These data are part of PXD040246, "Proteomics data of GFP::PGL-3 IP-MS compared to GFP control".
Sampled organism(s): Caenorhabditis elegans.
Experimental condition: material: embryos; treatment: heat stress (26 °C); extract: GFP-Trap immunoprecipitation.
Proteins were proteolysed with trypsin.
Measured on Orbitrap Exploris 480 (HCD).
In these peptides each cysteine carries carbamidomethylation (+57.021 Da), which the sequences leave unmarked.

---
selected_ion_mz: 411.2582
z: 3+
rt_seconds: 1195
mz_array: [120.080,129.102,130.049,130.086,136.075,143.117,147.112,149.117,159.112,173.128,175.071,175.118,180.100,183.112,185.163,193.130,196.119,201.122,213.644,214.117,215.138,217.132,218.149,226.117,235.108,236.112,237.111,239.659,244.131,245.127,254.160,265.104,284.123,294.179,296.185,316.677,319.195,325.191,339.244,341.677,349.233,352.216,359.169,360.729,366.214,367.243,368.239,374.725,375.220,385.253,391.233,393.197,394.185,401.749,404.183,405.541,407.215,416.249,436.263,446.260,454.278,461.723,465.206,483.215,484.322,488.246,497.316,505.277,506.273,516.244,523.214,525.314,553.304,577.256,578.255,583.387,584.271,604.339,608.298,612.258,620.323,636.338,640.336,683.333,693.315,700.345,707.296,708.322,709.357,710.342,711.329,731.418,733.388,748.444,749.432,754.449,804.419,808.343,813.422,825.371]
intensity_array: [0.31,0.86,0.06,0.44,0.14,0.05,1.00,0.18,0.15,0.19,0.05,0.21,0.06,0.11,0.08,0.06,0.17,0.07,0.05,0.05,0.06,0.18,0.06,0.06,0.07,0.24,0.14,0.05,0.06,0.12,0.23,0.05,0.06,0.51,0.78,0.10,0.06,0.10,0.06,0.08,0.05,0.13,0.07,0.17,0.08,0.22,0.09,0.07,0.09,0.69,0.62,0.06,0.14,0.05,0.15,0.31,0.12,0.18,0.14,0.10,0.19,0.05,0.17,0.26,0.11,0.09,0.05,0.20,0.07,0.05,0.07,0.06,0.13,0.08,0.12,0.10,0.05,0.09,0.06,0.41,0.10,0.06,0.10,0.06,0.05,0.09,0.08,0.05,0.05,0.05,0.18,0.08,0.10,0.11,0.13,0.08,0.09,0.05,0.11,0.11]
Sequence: KLVHGNVVPLR, 90%
Mods: none | Elemental formula: C56H98N18O13 | Monoisotopic mass: 1230.7561 Da | Error: -2.7 ppm | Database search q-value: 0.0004 | Protein: PAN2-PAN3 deadenylation complex subunit PAN3 (panl-3, P34653) | Position in protein: 292-302 | Measured neutral mass: 1230.753 Da
Matched peaks:
- 175.118: y1+
- 385.253: y3+
- 193.130: y3++
- 484.322: y4+
- 583.387: y5+
- 754.449: y7+
- 446.260: y8++
- 239.659: b4++
- 325.191: b6++
- 748.444: b7+
- 374.725: b7++
- 367.243: y3-H2O+
- 316.677: b6-NH3++
- 731.418: b7-NH3+
- 366.214: b7-NH3++